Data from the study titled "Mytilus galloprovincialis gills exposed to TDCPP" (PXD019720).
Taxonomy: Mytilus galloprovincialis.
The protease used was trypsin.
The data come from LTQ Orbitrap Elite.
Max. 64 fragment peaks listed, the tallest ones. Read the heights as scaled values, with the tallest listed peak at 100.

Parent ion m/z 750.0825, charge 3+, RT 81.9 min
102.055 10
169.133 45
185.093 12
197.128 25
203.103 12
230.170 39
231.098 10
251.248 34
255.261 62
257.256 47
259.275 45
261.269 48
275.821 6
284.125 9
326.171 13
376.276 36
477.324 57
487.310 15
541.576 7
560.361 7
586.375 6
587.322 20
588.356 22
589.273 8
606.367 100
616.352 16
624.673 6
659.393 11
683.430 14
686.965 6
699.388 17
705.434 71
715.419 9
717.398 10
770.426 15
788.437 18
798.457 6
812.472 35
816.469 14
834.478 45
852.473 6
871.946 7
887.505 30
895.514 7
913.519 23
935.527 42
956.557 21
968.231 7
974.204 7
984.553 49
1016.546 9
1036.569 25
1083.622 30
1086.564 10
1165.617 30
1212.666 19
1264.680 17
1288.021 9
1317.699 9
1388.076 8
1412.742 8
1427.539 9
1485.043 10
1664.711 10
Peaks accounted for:
m/z 376.276: y1
m/z 477.324: y2
m/z 606.367: y3
m/z 705.434: y4
m/z 834.478: y5
m/z 935.527: y6
m/z 1036.569: y7
m/z 1165.617: y8
m/z 1264.680: y9
m/z 197.128: b2
m/z 326.171: b3
m/z 683.430: b4
m/z 812.472: b5
m/z 913.519: b6
m/z 984.553: b7
m/z 1083.622: b8
m/z 1212.666: b9
m/z 588.356: y3-18
m/z 816.469: y5-18
m/z 1317.699: y10-18
m/z 895.514: b6-18
m/z 169.133: a2
m/z 956.557: a7
m/z 185.093: TT-18 internal
m/z 203.103: TT internal
m/z 231.098: ET internal
m/z 487.310: EK[+229.1629] internal
m/z 586.375: VEK[+229.1629] internal
m/z 616.352: EK[+229.1629]E internal
m/z 659.393: K[+229.1629]ETA internal
m/z 715.419: VEK[+229.1629]E internal
m/z 717.398: EK[+229.1629]ET internal
m/z 102.055: immonium E
m/z 230.170: tag ion
Peptide matches: {"PVEK[+229.1629]ETAVETTEVETK[+229.1629]": "99%"}
Molecular formula: C92[13C]8H168N20[15N]2O35 | Monoisotopic mass: 2247.2252 Da | Error: +0.2 ppm | Intensity explained: 65% | Bonds covered: 14 of 15 | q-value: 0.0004 | Measured neutral mass: 2247.226 Da | Residues the ladder does not order: P1-V2